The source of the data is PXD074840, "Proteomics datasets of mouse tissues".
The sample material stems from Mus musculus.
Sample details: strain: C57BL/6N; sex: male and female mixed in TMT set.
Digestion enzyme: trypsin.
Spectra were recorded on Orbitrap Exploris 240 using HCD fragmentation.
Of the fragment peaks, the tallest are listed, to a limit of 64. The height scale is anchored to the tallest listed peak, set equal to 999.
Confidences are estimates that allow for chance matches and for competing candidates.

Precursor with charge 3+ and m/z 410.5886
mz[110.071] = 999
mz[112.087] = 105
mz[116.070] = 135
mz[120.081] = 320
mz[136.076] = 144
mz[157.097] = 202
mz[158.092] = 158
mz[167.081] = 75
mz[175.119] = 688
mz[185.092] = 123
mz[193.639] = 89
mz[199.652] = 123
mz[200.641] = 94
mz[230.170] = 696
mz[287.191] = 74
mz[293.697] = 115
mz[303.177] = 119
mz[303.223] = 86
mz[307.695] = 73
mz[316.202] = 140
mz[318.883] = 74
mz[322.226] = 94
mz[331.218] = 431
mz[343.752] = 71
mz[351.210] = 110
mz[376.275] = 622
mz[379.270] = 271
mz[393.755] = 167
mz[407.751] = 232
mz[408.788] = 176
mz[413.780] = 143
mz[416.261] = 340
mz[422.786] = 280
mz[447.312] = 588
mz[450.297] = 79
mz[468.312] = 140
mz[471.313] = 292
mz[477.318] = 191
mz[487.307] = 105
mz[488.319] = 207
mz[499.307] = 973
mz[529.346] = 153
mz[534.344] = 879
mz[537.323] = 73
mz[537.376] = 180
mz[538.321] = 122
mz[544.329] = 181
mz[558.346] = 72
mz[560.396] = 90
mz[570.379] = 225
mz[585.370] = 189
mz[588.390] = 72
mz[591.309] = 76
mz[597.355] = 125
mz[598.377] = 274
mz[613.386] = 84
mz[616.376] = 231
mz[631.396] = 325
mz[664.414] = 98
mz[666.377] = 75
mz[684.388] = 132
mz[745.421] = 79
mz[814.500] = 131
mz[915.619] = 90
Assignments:
  175.119 y1
  303.177 y2
  416.261 y3
  529.346 y4
  616.376 y5
  745.421 y6
  193.639 b1++
  307.695 b3++
  351.210 b4++
  814.500 b5
  407.751 b5++
  158.092 y1-NH3
  468.312 b2-NH3
  597.355 b3-NH3
  684.388 b4-NH3
  112.087 immonium R-NH3
  230.170 intact tag
Hits:
1. [+229.1629]-RVESLIQR	99%
Precursor mass error: -1.2 ppm
Intensity explained: 26%
Backbone bonds with an ion: 7 of 7
Protein's organism: Mus musculus
Observed mass: 1228.744 Da
Residues the ladder does not order: none